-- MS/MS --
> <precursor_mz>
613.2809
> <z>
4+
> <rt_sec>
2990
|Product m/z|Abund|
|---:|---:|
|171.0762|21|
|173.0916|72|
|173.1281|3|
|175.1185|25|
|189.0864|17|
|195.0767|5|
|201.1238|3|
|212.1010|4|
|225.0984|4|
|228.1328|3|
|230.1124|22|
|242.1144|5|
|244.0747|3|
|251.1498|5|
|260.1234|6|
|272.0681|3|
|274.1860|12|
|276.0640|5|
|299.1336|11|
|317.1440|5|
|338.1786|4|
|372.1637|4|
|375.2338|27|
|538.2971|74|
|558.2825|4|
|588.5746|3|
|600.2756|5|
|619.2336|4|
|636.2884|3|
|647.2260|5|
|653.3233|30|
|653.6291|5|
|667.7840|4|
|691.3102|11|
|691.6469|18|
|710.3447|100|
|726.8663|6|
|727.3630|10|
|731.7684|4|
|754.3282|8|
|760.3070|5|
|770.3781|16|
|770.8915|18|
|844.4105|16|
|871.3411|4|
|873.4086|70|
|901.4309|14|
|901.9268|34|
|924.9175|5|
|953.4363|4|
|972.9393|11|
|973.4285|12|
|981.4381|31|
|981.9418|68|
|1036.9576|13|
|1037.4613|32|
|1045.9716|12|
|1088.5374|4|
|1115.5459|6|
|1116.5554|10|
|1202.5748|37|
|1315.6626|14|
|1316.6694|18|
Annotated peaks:
  171.0762 internal ST-H2O
  173.0916 b2
  173.1281 internal LS-CO
  175.1185 y1
  189.0864 internal ST
  201.1238 internal LS
  212.1010 internal TQ-H2O
  225.0984 internal SH
  230.1124 internal TQ
  242.1144 b3-H2O
  251.1498 internal HL
  260.1234 b3
  274.1860 y2
  276.0640 internal C[Carbamidomethyl]D
  299.1336 internal STQ-H2O
  317.1440 internal STQ
  338.1786 internal SHL
  372.1637 internal FSH
  375.2338 y3
  538.2971 y4
  653.3233 y5
  710.3447 y6
  726.8663 y11^2+
  727.3630 y11^2+ M+1
  770.3781 y12^2+
  873.4086 y7
  901.4309 y14^2+
  981.4381 y15^2+
  981.9418 y15^2+ M+1
  1036.9576 y16-NH3^2+
  1037.4613 y16-NH3^2+ M+1
  1115.5459 y8
  1202.5748 y9
  1315.6626 y10
  1316.6694 y10 M+1
Suggested sequence: TASTQC[Carbamidomethyl]DFSHLSK[GG]YGDYTVR
Estimated probability: 0.99
Chemical formula: C104H156N30O37S | Calculated mass: 2449.0968 Da | Explained intensity: 78% | Order taken from the database: T1-A2, T4-Q5, D7-F8

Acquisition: Sample origin: Mus musculus. Urea lysis, DTT reduction, iodoacetamide alkylation, trypsin digestion, C18 desalting, K-ε-GG antibody enrichment (PTMScan); nanoLC on 30 cm C18 column, Q Exactive Plus data-dependent top 10, positive mode. Sample details: material: macrophages; treatment: interleukin-4; extract: K-ε-GG ubiquitin remnant peptide enrichment. Proteins were cut into peptides with trypsin. Ions fragmented via HCD.